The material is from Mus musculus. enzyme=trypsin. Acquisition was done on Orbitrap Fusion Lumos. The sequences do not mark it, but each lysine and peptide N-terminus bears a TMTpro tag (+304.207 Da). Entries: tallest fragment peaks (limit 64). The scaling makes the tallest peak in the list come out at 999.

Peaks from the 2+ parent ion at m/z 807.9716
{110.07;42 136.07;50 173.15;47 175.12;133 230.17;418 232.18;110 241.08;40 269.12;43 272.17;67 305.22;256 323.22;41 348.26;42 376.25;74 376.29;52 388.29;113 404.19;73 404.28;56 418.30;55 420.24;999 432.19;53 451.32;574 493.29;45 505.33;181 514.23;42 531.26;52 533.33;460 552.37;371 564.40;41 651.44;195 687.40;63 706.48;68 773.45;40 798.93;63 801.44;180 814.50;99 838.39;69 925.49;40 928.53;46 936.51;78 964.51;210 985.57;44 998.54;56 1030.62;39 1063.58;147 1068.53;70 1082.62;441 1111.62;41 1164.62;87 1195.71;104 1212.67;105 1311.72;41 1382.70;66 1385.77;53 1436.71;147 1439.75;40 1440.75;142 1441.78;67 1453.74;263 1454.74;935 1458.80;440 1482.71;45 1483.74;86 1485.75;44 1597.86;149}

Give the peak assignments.
136.07 (imm(Y)) | 269.12 (internal PGN) | 305.22 (cleaved tag) | 420.24 (b1) | 432.19 (internal PGNY) | 451.32 (y1) | 505.33 (a2) | 531.26 (internal PGNYV) | 533.33 (b2) | 552.37 (y2) | 651.44 (y3) | 687.40 (b4) | 773.45 (a5) | 801.44 (b5) | 814.50 (y4) | 936.51 (a6) | 964.51 (b6) | 985.57 (y6) | 1063.58 (b7) | 1082.62 (y7) | 1164.62 (b8) | 1195.71 (y8)

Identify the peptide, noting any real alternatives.
DLPGNYVTK (confidence 99%)

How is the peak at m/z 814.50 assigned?
At m/z 814.50: y4, corresponding to the last 4 residues (YVTK), charge 1+.

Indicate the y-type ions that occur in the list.
y1, y2, y3, y4, y6, y7 and y8.